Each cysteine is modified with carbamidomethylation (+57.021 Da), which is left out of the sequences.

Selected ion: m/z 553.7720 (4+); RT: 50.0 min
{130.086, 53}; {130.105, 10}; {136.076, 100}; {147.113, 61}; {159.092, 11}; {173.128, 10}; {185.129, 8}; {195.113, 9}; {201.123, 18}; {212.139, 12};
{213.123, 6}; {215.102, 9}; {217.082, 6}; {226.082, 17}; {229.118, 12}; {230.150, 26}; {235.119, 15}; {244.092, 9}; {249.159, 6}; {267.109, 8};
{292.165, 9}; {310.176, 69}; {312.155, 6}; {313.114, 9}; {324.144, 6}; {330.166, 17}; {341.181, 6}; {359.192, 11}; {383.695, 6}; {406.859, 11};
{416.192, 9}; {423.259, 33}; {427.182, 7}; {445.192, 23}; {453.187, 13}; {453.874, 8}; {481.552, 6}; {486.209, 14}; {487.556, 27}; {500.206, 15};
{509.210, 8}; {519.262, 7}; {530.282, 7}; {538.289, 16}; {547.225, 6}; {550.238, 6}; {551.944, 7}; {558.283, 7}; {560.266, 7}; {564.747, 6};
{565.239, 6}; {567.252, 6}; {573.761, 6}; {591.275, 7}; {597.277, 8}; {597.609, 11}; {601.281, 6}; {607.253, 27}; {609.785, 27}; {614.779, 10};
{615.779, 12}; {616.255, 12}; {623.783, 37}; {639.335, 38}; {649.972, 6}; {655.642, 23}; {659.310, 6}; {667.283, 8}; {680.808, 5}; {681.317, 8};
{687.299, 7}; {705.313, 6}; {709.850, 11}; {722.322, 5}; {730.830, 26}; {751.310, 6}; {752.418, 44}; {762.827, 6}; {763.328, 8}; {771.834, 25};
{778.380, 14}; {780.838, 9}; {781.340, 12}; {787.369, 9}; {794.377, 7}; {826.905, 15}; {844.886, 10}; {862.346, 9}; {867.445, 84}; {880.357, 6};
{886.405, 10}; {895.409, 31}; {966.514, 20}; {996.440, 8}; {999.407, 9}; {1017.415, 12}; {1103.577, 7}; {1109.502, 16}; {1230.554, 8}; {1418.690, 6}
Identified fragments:
  147.113 y1 +K
  310.176 y2 +Y
  423.259 y3 +I
  538.289 y4 +D
  639.335 y5 +T
  752.418 y6 +L
  867.445 y7 +D
  966.514 y8 +V
  1103.577 y9 +H
  1418.690 y11 +WE
  709.850 y11++
  778.380 y12++ +H
  826.905 y13++ +P
  230.150 b2 +TK
  359.192 b3 +E
  560.266 b5 +NS
  794.377 b7 +PH
  1109.502 b9 +WE
  623.783 b10++ +H
  416.192 b10+++
  730.830 b12++ +VD
  487.556 b12+++
  787.369 b13++ +L
  895.409 b15++ +TD
  597.277 b15+++
  130.086 y1-NH3
  292.165 y2-H2O
  212.139 b2-H2O
  213.123 b2-NH3
  341.181 b3-H2O
  614.779 b10-H2O++
  722.322 b12-NH3++
  886.405 b15-H2O++
  201.123 internal DL-CO
  215.102 internal VD
  217.082 internal TD
  226.082 internal EN-H2O
  229.118 internal DL
  235.119 internal PH
  244.092 internal EN
  267.109 internal EH
  312.155 internal DLT-H2O
  324.144 internal HW
  330.166 internal DLT
  445.192 internal DLTD
  453.187 internal HWE
  550.238 internal PHWE
  687.299 internal PHWEH
  136.076 immonium Y
  159.092 immonium W
  597.609 b15+++ M+1
Ranking:
1. TKENSPHWEHVDLTDIYK (confidence 99%)
Modifications: none; Theoretical neutral mass: 2211.0596 Da; Error: -0.3 ppm; Matched intensity: 69%; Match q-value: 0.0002; Protein: Glutamate receptor ionotropic, NMDA 2B (Grin2b, Q01097); Residues whose order the peaks leave open: T1-K2, N4-S5, W8-E9

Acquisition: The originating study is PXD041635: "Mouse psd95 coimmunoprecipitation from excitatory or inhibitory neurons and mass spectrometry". The sample was taken from Mus musculus. Sample conditions: genotype: PSD95-GFP knock-in, Cre in CaMKII excitatory neurons; neuron type: excitatory; extract: GFP nanobody pull-down of PSD95 complexes. Cleavage enzyme: trypsin. The measurements used LTQ as the mass spectrometer and HCD for fragmentation.